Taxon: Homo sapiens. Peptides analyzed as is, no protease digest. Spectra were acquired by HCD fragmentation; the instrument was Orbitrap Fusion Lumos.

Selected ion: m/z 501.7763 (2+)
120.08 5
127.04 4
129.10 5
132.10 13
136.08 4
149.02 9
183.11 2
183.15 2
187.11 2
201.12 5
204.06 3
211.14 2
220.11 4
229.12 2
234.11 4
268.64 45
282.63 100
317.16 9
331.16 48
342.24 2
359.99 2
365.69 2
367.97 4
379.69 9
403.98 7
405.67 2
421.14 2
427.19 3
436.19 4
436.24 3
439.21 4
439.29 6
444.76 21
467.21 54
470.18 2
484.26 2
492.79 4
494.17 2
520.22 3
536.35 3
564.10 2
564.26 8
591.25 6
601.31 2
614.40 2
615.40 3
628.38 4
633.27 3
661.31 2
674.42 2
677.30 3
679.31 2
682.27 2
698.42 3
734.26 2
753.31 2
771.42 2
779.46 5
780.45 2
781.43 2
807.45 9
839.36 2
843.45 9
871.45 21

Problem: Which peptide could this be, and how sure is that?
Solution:
* RM[+15.9949]YPPPLI [near certain, 99%]

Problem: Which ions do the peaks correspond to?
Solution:
132.10 → y1 +I
342.24 → y3 +PL
439.29 → y4 +P
536.35 → y5 +P
467.21 → b3 +RM[+15.9949]Y
564.26 → b4 +P
282.63 → b4++
661.31 → b5 +P
331.16 → b5++
379.69 → b6++ +P
871.45 → b7 +L
807.45 → b7-CH4SO
439.21 → a3
843.45 → a7
183.15 → int. PL-CO
211.14 → int. PL
136.08 → imm Y

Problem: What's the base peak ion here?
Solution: For m/z 282.63, the assignment is b4++: the first 4 residues (RMYP), charge 2+.

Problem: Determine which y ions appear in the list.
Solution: y1, y3, y4 and y5.

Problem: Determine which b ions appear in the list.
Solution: b3, b4, b5, b6 and b7.